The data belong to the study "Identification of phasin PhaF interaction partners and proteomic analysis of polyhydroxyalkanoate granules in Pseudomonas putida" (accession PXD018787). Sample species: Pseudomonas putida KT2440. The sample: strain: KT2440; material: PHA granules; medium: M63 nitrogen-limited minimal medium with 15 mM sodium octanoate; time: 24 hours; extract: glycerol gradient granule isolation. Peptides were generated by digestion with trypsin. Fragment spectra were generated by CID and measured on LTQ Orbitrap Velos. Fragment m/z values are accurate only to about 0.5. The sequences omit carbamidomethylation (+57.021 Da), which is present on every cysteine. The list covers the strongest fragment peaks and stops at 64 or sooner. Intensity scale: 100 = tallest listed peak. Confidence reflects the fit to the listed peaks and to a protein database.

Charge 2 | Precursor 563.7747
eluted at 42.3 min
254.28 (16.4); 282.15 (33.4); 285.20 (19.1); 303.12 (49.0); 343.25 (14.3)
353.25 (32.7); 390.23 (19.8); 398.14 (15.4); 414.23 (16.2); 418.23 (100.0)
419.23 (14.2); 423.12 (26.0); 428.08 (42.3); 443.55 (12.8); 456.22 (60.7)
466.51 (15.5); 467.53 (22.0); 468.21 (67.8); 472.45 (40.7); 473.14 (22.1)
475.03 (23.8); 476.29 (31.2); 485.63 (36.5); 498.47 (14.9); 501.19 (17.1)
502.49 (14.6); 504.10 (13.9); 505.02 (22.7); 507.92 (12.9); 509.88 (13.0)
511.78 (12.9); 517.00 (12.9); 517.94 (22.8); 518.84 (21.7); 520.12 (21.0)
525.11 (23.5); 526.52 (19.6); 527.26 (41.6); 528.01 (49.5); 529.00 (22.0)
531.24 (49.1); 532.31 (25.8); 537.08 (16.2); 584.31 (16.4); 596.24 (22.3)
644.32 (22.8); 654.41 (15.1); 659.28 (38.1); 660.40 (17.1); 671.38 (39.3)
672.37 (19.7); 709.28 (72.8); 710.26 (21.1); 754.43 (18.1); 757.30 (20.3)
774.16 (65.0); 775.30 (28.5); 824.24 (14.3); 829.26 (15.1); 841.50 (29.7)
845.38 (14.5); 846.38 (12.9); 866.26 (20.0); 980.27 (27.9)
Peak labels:
- 303.12: y2 +QR
- 418.23: y3 +D
- 531.24: y4 +L
- 659.28: y5 +Q
- 774.16: y6 +D
- 845.38: y7 +A
- 282.15: b3 +[Gln->pyro-Glu]-QAV
- 353.25: b4 +A
- 468.21: b5 +D
- 596.24: b6 +Q
- 709.28: b7 +L
- 757.30: y6-NH3
- 419.23: y3 isotope
- 660.40: y5 isotope
- 710.26: b7 isotope
- 775.30: y6 isotope
Shortlist:
- [Gln->pyro-Glu]-QAVADQLDQR, 0.99
PTMs: cyclisation to pyroglutamate on the N-terminus
Molecular formula: C46H75N15O18
Error: -5.9 ppm
Backbone bonds with an ion: 6 of 9
Measured neutral mass: 1125.535 Da
Residues the ladder does not order: Q1-V3, Q9-R10